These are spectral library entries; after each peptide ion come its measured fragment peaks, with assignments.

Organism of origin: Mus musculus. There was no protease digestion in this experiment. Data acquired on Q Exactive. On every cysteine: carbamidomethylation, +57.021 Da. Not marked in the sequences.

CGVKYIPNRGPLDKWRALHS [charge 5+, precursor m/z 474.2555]
102.055	2	?
106.050	1	y1
110.071	8	immonium H
120.081	4	?
129.102	16	?
130.050	1	?
133.043	2	a1
136.075	8	immonium Y
159.091	1	immonium W
173.128	1	?
201.123	2	?
218.059	2	b2
225.098	1	y2-H2O
243.109	2	y2
249.159	2	?
289.133	1	a3
311.146	1	?
317.127	5	b3
338.184	2	y8^3
338.679	2	?
377.255	1	?
428.194	2	b4-NH3
445.221	3	b4
537.956	1	?
549.966	1	?
559.820	1	?
580.290	3	a5
581.306	1	?
583.327	1	y5
590.269	2	b5-H2O
591.258	7	b5-NH3
608.284	11	b5
653.353	1	?
693.382	18	?
721.370	2	b6
750.386	5	?
764.468	2	?
769.404	3	y6
792.465	2	?
802.474	3	?
810.470	1	?
818.469	2	?
879.491	2	y7-H2O
897.490	6	y7
947.541	7	?
1048.613	3	?
1159.649	3	?
1176.647	2	?
1263.705	1	?
1291.700	3	?
1315.700	2	?
1376.791	4	?
1387.742	2	?
1404.786	8	?
1513.846	31	?
1541.842	28	?
1549.829	3	y13
1559.854	14	?
1612.886	3	?
1628.865	23	y14-H2O
1646.873	100	y14
1759.973	3	y15
2233.193	4	?
2350.224	3	?
Match confidence: 0.99

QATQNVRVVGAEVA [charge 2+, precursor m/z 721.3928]
101.070	11	a1
102.055	19	immonium E
110.071	24	?
120.081	9	?
126.055	9	?
129.066	11	internal GA
129.102	56	?
138.055	16	?
155.081	11	?
182.092	6	b2-H2O
189.123	19	y2
201.086	8	internal AE
201.122	7	?
203.102	7	?
204.085	12	?
226.118	6	?
226.153	6	?
231.096	8	?
239.113	7	?
258.107	13	internal GAE
300.153	7	y3-H2O
343.207	12	?
346.124	24	?
357.175	14	internal VGAE
391.199	9	b7-NH3^2
399.196	19	?
417.197	8	?
459.219	6	?
553.805	6	b11-H2O^2
562.803	6	b11^2
604.330	8	?
612.343	7	?
625.294	8	b6-NH3
653.863	7	?
661.114	8	?
718.381	6	?
780.393	7	b7-H2O
800.463	9	y8
820.410	7	?
825.445	6	?
831.923	6	?
880.460	10	b8-NH3
881.443	7	?
897.484	8	b8
953.512	7	?
979.522	10	b9-NH3
996.548	32	b9
999.516	53	?
1013.560	8	y10
1035.553	17	b10-H2O
1053.562	23	b10
1107.577	10	b11-NH3
1108.553	6	?
1124.605	15	b11
1125.592	9	?
1141.619	9	y11
1235.644	100	b12-H2O
1236.625	36	b12-NH3
1242.686	18	y12
1253.657	90	b12
1334.707	25	b13-H2O
1405.727	11	?
1423.759	97	?
1442.685	30	?
Match confidence: 0.99

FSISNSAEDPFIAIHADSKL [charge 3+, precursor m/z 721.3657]
101.071	9	?
102.055	13	immonium E
110.072	21	immonium H
115.087	5	?
120.081	81	immonium F
129.102	100	?
130.050	10	?
132.102	5	y1
136.076	41	?
147.076	15	?
159.077	9	internal SA
159.091	11	?
173.129	15	internal SI-CO
183.149	6	?
185.165	8	?
199.108	7	?
201.087	6	internal AE
201.123	22	internal SI
207.112	26	a2
217.134	6	?
218.114	5	?
226.118	9	?
229.118	6	?
235.107	21	b2
279.134	7	?
285.228	5	?
286.139	10	?
291.118	6	?
330.181	15	b3-H2O
347.228	12	y3
373.135	5	?
401.203	5	?
403.146	17	internal SAED
429.250	5	internal PFIA
431.260	12	?
433.190	6	?
462.257	5	y4
489.249	7	?
533.294	10	y5
539.257	6	?
541.200	5	?
581.292	5	?
670.352	27	y6
723.379	7	?
746.411	5	?
763.892	7	y14^2
764.413	9	?
783.434	15	y7
854.471	30	y8
865.453	11	?
964.502	5	y18^2
967.557	16	y9
1080.581	13	?
1194.587	6	?
1211.679	69	y11
1307.688	5	?
1326.703	24	y12
1606.819	9	?
1613.800	16	y15
1628.911	10	?
1719.897	7	?
1727.875	12	y16
1814.900	32	y17
1996.027	6	?
Match confidence: 0.99

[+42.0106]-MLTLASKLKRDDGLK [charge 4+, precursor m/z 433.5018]
104.053	24	immonium M
120.080	14	?
129.102	25	y1-H2O
130.086	6	y1-NH3
136.075	5	?
146.063	29	a1
147.112	8	y1
152.106	3	?
157.133	3	?
159.091	3	?
169.133	3	?
174.058	12	b1
187.143	36	internal LT-CO
197.128	5	internal LT-H2O
201.122	3	?
210.949	2	?
215.138	14	internal LT
265.163	4	?
283.237	6	?
286.982	3	?
310.211	2	?
317.217	9	y3
341.111	8	?
359.122	11	?
361.025	3	?
363.022	6	?
414.862	5	?
415.034	3	?
416.254	7	?
435.269	5	?
551.812	2	?
563.364	4	?
606.856	4	y11-H2O^2
688.275	7	?
691.417	2	?
760.260	9	?
778.268	23	?
847.286	6	?
914.495	3	?
944.545	8	y8
985.561	4	?
989.467	2	?
1072.638	4	y9
1084.594	8	?
1154.602	3	?
1159.669	30	y10
1169.702	2	?
1171.634	6	?
1197.692	6	?
1213.689	10	y11-NH3
1215.704	2	?
1230.710	91	y11
1282.703	11	b11-NH3
1298.742	5	?
1299.735	6	b11
1316.744	3	?
1325.785	11	y12-H2O
1343.797	100	y12
1426.831	10	y13-H2O
1444.843	75	y13
1454.827	16	?
1539.908	10	y14-H2O
1557.929	25	y14
1682.968	4	?
Match confidence: 0.99

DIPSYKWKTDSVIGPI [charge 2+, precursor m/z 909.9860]
101.069	6	?
102.055	5	?
110.071	13	?
120.081	14	?
127.086	13	?
129.102	27	?
136.075	17	immonium Y
155.081	29	?
183.149	4	?
185.091	11	?
197.128	4	?
201.123	44	a2
229.120	10	b2
229.154	92	y2
233.127	5	?
245.129	4	?
268.165	4	y3-H2O
286.175	49	y3
292.165	4	?
302.162	5	?
330.143	7	internal PSY-H2O
348.155	5	internal PSY
389.181	6	?
399.259	12	y4
476.249	15	internal PSYK
662.329	7	internal PSYKW
830.444	4	?
887.457	4	?
890.430	13	b7
907.442	8	?
958.525	7	?
990.481	4	?
1006.505	8	?
1115.612	6	y10
1121.004	6	?
1164.603	9	?
1174.567	17	?
1192.595	47	?
1208.612	5	?
1234.615	4	b10
1243.710	5	y11
1249.619	6	?
1277.681	11	?
1287.653	17	?
1305.680	76	?
1344.676	6	?
1362.699	34	?
1392.717	7	a12
1402.703	5	b12-H2O
1420.709	16	b12
1459.755	7	?
1505.798	7	a13
1533.791	20	b13
1572.837	11	?
1590.818	14	b14
1590.853	73	y14
1703.944	10	y15
1800.929	10	?
1818.959	100	precursor
2053.992	4	?
2141.931	4	?
2223.011	5	?
2241.027	14	?
2501.138	4	?
Match confidence: 0.99